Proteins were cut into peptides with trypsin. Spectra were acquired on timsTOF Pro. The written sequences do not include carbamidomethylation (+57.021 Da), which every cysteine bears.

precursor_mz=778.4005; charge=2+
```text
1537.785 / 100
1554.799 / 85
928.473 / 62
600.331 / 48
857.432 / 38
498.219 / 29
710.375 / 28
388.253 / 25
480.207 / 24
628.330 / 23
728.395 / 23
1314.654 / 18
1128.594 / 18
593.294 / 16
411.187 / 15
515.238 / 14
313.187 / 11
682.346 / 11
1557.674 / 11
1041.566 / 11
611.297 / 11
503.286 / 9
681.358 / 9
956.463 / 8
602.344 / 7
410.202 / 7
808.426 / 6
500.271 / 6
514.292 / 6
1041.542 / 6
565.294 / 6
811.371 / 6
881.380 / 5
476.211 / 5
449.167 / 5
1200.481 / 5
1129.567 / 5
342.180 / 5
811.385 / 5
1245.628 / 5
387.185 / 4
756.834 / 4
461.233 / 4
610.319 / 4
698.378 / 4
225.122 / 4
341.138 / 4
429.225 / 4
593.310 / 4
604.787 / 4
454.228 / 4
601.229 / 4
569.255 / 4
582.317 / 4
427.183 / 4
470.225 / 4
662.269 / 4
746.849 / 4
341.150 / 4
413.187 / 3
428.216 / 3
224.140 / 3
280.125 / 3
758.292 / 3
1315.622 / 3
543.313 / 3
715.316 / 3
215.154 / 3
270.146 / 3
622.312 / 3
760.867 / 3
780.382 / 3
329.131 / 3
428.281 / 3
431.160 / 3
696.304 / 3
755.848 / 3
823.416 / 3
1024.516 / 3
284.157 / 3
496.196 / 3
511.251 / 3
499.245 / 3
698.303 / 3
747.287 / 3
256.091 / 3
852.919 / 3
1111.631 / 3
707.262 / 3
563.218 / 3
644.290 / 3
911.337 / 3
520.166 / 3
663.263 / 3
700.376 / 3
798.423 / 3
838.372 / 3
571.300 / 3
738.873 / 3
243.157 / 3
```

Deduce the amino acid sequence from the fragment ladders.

Precursor: m/z 778.4005; charge: 2+; neutral mass: 1554.786 Da.

y ions in order from the C-terminus, measured from water plus a proton (19.018):
y? 388.253: +369.235 = a stretch that the mass alone does not identify
y? 503.286: +115.033 = D
y? 600.331: +97.045 = P
y? 728.395: +128.064 = Q
y? 857.432: +129.037 = E
y? 928.473: +71.041 = A
y? 1041.566: +113.093 = L/I
y? 1128.594: +87.028 = S
y? 1314.654: +186.060 = a gap (could be W, or A + D, or E + G, in either order)
Subtracting the last y ion from MH+: 241.14 = a gap (could be L/I + Q, in either order)

The b ladder begins at 1.007 (a proton) and is read from the N-terminus:
b? 313.187: +312.180 = a stretch that the mass alone does not identify
b? 428.216: +115.029 = D
b? 515.238: +87.022 = S
b? 628.330: +113.092 = L/I
b? 956.463: +328.133 = a stretch that the mass alone does not identify

Between the cleavages of b 313.187 and y 1314.654, by the precursor mass: 71.04 = A

That gives <241.14>ADSLAEQPD<369.235>; these steps do not settle the rest. Each L may be isoleucine.

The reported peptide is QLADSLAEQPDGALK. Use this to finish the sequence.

Gap 241.14 -> QL (241.143)
Gap 369.235 -> GALK (369.238)
Total: 1554.789 Da calculated, 1554.786 Da from the precursor.

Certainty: 99%
Fragment annotation: 928.473 y9, 600.331 y6, 857.432 y8, 498.219 b5-NH3, 710.375 y7-H2O, 388.253 y4, 628.330 b6, 728.395 y7, 1314.654 y13, 1128.594 y11, 411.187 b4-NH3, 515.238 b5, 313.187 b3, 682.346 b7-NH3, 1041.566 y10, 611.297 b6-NH3, 503.286 y5, 681.358 b7-H2O, 956.463 b9, 410.202 b4-H2O, 811.385 b8-NH3, 387.185 internal LADS, 610.319 b6-H2O, 225.122 b2-NH3, 429.225 y8 2+, 454.228 internal PDGAL, 582.317 y6-H2O, 428.216 b4, 224.140 b2-H2O, 622.312 y12 2+, 1024.516 y10-NH3